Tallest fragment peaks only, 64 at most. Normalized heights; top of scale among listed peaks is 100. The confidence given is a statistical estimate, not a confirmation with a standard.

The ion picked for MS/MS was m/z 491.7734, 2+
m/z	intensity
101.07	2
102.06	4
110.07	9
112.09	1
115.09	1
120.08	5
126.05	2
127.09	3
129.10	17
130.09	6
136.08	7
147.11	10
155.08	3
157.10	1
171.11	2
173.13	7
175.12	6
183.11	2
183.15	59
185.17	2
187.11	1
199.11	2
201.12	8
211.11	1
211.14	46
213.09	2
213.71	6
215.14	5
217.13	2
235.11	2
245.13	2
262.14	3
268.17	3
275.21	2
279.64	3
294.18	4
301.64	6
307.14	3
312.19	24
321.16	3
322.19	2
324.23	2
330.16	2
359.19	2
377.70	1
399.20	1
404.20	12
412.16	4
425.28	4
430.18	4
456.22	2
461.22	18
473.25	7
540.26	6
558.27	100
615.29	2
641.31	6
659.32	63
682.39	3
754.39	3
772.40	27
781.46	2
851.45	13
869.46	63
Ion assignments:
m/z 147.11: y1
m/z 307.14: y2
m/z 404.20: y3
m/z 461.22: y4
m/z 558.27: y5
m/z 279.64: y5(2+)
m/z 659.32: y6
m/z 330.16: y6(2+)
m/z 772.40: y7
m/z 869.46: y8
m/z 211.14: b2
m/z 324.23: b3
m/z 425.28: b4
m/z 129.10: y1-18
m/z 130.09: y1-17
m/z 641.31: y6-18
m/z 321.16: y6-18(2+)
m/z 754.39: y7-18
m/z 377.70: y7-18(2+)
m/z 851.45: y8-18
m/z 183.15: a2
m/z 127.09: int PG-28
m/z 155.08: int PG
m/z 171.11: int TP-28
m/z 199.11: int TP
m/z 215.14: int IT
m/z 294.18: int PIT-18
m/z 312.19: int PIT
m/z 412.16: int PGPC[+57.0215]
Proposed peptide: LPITPGPC[+57.0215]K
Estimated confidence: 0.99
Matched intensity: 81%
Bonds covered: 8 of 8
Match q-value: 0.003

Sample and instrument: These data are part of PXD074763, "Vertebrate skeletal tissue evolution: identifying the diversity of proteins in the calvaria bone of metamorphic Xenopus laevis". The sample was sourced from Xenopus laevis. Recorded for this sample: material: calvaria bone (frontoparietal); time: stage NF60 (metamorphic tadpole). Proteolysis: trypsin. Data acquired on Q Exactive HF-X. Multiply charged fragments may be listed at their singly charged m/z, since the data were charge-deconvoluted.